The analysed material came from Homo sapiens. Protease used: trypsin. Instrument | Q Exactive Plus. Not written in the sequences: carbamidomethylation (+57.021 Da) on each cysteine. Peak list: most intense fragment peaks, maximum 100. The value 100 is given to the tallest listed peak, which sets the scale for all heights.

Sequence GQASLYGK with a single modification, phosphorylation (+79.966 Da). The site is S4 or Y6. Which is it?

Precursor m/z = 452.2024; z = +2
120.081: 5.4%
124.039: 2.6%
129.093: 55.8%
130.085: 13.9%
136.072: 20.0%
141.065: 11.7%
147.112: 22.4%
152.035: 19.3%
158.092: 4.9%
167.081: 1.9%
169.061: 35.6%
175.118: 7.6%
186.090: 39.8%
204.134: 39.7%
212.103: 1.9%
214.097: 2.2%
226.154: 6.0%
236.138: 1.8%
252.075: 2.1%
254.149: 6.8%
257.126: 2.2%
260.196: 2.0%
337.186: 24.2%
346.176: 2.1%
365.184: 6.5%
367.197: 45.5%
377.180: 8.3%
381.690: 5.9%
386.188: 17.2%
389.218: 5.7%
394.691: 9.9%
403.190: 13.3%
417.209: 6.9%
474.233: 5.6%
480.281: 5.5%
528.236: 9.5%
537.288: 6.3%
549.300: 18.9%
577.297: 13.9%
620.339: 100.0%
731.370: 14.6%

The site that agrees with y3 at 367.197 and y4 at 480.281 is S4 and not Y6. S4 is the site: GQAS(+79.97)LYGK.

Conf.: very high
What each peak is: y1-NH3 = 130.085; y1 = 147.112; a2 = 158.092; b2-NH3 = 169.061; b2 = 186.090; y2 = 204.134; b3 = 257.126; y3 = 367.197; y4 = 480.281; y5-H3PO4 = 549.300; y6-H3PO4 = 620.339